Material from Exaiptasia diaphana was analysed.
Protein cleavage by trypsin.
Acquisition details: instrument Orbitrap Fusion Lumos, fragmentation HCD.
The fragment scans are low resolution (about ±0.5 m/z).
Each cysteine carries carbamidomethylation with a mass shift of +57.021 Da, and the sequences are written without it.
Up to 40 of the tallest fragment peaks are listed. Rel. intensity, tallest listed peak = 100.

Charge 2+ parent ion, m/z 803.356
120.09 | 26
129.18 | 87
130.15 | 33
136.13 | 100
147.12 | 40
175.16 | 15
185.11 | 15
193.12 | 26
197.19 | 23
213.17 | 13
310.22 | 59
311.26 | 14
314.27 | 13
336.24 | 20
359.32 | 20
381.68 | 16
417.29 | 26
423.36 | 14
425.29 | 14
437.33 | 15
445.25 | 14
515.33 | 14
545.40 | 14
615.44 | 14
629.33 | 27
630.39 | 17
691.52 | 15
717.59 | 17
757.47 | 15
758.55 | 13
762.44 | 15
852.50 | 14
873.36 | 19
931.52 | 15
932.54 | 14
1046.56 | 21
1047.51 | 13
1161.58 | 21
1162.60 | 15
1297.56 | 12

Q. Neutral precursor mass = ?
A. 1604.697 Da. Working: subtract the proton mass 1.00728 from the m/z, then multiply by 2.

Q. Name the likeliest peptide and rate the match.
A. (pyro)-QIGYDDSSKGFDYK
Match confidence: 0.99

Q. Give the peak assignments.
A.
120.09 imm. F
129.18 y1-H2O
136.13 imm. Y
147.12 y1
197.19 a2
310.22 y2
417.29 a4
425.29 y3
445.25 b4
629.33 y5
691.52 y12 2+
757.47 y6
762.44 b7
931.52 y8
1046.56 y9
1047.51 y9 isotope
1161.58 y10
1162.60 y10 isotope

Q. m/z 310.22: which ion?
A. At m/z 310.22 the ion is y2, which denotes the last 2 residues (YK), charge 1+.